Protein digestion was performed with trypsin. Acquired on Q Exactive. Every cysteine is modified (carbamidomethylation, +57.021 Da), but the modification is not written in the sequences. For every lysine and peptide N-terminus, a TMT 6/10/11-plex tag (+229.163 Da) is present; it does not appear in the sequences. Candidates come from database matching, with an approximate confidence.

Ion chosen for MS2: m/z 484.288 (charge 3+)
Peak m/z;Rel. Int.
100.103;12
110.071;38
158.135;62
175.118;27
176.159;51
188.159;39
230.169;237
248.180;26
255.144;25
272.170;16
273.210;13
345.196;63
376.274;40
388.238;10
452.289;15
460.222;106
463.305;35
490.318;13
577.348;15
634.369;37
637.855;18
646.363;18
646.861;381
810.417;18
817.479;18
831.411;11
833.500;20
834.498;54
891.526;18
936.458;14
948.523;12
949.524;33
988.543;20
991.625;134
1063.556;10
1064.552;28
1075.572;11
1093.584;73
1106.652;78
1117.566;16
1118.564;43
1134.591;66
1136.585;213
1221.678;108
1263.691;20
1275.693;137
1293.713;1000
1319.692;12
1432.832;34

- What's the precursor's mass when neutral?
  1449.842 Da, obtained as 3 × (m/z − 1.00728).

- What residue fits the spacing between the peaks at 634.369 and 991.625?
  The interval measures 357.256 and matches lysine (K) with a TMT 6/10/11-plex tag, residue mass 357.258.

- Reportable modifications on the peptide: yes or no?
  Negative.

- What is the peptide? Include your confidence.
  DDKGNSK [near certain, 99%]

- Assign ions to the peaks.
  m/z 230.169: cleaved tag
m/z 345.196: b1
m/z 376.274: y1
m/z 460.222: b2
m/z 463.305: y2
m/z 577.348: y3
m/z 634.369: y4
m/z 817.479: b3
m/z 988.543: b5
m/z 991.625: y5
m/z 1075.572: b6
m/z 1106.652: y6

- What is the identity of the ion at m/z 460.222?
  m/z 460.222 is identified as b2, representing the first 2 residues (DD), charge 1+.

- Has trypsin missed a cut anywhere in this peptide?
  1, after K3.

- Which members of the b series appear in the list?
  b1, b2, b3, b5 and b6.